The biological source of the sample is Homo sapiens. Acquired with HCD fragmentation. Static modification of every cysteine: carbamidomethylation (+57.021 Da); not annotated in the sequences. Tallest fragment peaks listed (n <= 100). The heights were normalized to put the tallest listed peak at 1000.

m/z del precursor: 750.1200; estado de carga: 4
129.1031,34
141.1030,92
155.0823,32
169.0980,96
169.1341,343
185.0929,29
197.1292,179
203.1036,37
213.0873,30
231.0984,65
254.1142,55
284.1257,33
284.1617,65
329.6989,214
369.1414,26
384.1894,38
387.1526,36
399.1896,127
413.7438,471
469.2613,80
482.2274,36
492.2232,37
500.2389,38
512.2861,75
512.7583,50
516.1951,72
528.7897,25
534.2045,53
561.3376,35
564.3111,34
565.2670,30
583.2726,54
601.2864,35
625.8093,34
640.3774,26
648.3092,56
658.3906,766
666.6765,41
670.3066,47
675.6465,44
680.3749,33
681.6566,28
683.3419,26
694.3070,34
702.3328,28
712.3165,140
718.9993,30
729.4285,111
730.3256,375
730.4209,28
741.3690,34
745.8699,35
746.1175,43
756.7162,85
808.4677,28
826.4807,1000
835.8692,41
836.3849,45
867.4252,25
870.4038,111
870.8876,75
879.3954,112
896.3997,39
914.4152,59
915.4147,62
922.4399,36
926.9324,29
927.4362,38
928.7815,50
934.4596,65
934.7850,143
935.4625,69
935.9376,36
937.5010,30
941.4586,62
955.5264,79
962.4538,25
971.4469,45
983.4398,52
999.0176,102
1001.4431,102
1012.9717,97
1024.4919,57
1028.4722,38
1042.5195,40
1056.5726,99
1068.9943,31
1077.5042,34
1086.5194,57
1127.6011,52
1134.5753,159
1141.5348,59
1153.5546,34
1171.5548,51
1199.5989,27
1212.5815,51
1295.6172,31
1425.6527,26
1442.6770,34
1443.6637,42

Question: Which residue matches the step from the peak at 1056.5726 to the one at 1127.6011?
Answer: The gap amounts to 71.0285; the matching residue is alanine (A) at residue mass 71.0371.

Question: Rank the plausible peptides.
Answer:
1. PVSDTTEPSSPEGKEESLATEPAPGTQKK: high, 99%

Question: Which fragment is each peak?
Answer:
129.1031 y1-H2O
141.1030 PA-CO internal
155.0823 PG internal
169.0980 PA internal
169.1341 a2
185.0929 PS internal
197.1292 b2
203.1036 TT internal
213.0873 TE-H2O internal
231.0984 TE internal
284.1257 PEG internal
284.1617 b3
329.6989 y6++
384.1894 PGTQ internal
399.1896 b4
413.7438 y8++
469.2613 y9-H2O++
482.2274 b5-H2O
500.2389 b5
512.2861 PGTQK internal
528.7897 y10++
561.3376 y5
564.3111 y11++
583.2726 b6-H2O
601.2864 b6
640.3774 y6-H2O
658.3906 y6
670.3066 PEGKEE internal
702.3328 a7
712.3165 b7-H2O
729.4285 y7
730.3256 b7
745.8699 parent-NH3++++
746.1175 parent-NH3++++ 13C
756.7162 y22+++
808.4677 y8-H2O
826.4807 y8
835.8692 b16++
870.8876 b17-NH3++
879.3954 b17++
896.3997 b9-H2O
914.4152 b9
915.4147 b9 13C
926.9324 b18-H2O++
927.4362 b18-H2O++ 13C
934.4596 y27+++
935.9376 b18++
955.5264 y9
962.4538 b19-H2O++
971.4469 b19++
983.4398 b10-H2O
999.0176 y19++
1001.4431 b10
1012.9717 b20-H2O++
1042.5195 y20++
1056.5726 y10
1077.5042 b21-H2O++
1127.6011 y11
1134.5753 y22++

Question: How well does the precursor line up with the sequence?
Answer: +1.6 ppm, based on a calculated m/z of 750.1188.

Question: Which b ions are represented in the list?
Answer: b2, b3, b4, b5, b6, b7, b9, b10, b16, b17, b18 and b19.

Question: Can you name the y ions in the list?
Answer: y5, y6, y7, y8, y9, y10, y11, y19, y20, y22 and y27.

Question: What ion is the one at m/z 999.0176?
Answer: m/z 999.0176 is identified as y19++, representing the last 19 residues (PEGKEESLATEPAPGTQKK), charge 2+.